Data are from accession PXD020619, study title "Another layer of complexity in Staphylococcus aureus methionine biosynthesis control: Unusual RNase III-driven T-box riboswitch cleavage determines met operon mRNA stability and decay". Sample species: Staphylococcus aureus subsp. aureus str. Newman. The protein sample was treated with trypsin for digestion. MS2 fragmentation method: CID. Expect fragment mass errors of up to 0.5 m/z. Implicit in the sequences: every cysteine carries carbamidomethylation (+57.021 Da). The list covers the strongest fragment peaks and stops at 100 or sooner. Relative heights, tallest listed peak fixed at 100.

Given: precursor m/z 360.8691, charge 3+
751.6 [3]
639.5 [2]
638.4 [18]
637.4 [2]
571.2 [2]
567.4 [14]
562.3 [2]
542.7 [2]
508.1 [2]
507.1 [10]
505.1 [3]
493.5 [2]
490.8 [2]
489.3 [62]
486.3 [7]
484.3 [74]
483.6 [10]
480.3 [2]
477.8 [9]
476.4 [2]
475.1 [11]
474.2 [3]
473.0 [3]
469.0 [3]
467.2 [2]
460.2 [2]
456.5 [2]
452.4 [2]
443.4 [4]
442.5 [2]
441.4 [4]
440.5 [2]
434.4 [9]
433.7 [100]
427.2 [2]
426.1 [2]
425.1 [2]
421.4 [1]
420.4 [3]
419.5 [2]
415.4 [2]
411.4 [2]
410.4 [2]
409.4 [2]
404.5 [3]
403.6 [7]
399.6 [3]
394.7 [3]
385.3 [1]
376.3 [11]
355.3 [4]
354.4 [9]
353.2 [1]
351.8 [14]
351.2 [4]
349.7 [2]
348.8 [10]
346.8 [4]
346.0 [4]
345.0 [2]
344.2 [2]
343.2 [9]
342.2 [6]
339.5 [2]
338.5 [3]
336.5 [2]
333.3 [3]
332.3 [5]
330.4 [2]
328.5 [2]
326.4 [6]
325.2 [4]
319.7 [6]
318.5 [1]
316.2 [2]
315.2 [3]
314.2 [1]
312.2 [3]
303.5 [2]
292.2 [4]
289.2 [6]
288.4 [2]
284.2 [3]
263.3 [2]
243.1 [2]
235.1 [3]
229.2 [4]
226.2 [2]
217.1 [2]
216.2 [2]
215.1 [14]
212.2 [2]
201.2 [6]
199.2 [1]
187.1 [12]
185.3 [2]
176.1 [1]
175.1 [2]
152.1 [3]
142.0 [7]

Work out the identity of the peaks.
567.4 = y5, 638.4 = y6, 751.6 = y7, 376.3 = y7 2+, 433.7 = y8 2+, 484.3 = y9 2+, 215.1 = b2, 330.4 = b3, 443.4 = b4, 571.2 = b6, 187.1 = a2, 639.5 = y6 M+1

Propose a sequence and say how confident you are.
LTDIAGFHAK(+8)
Chance of being right: 99%

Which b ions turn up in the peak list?
b2, b3, b4 and b6.

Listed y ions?
y5, y6, y7, y8 and y9.

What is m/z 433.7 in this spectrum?
m/z: 433.7 | Ion: y8 2+ | Description: the last 8 residues (DIAGFHAK), charge 2+

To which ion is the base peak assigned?
That's y8 2+ at m/z 433.7, in other words the last 8 residues (DIAGFHAK), charge 2+.